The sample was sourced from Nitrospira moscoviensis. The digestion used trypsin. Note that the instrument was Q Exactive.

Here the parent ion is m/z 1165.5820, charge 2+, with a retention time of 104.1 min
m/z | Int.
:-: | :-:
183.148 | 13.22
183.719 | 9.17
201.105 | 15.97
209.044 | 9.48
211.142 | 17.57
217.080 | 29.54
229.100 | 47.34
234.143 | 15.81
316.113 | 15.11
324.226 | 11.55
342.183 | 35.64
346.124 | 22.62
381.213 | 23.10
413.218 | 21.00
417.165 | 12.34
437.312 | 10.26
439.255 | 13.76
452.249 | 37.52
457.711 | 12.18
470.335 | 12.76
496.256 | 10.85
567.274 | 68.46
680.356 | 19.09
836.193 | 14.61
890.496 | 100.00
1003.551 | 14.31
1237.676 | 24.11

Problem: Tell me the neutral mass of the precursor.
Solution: Computed: 2329.149 Da. Method: (m/z − 1.00728) × 2.

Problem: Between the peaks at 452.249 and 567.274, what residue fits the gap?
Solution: A difference of 115.025 is observed; it matches asparagine (N) with deamidation, residue mass 115.027.

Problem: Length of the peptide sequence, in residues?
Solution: A total of 21 residues.

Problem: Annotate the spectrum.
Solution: y2 +SK (234.143); y3 +F (381.213); y4 +A (452.249); y5 +N[Deamidated] (567.274); y6 +I (680.356); y8 +PI (890.496); y11 +SFL (1237.676); b2 +TD (217.080); b3 +E (346.124); b4 +A (417.165); internal LP-CO (183.148); internal PM-CO (201.105); internal LP (211.142); internal PM (229.100); internal DEA (316.113); internal LPI (324.226); internal PML (342.183); internal APML (413.218); internal LPII (437.312); internal PIIN[Deamidated] (439.255)

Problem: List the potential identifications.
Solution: TDEAPMLATYSFLPIIN[Deamidated]AFSK [very strong, 99%]

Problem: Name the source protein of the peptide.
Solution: Isocitrate dehydrogenase [NADP] (idh, A0A0K2G8E9), residues 12 to 32.

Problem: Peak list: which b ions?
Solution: b2, b3 and b4.

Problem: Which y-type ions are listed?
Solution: y2, y3, y4, y5, y6, y8 and y11.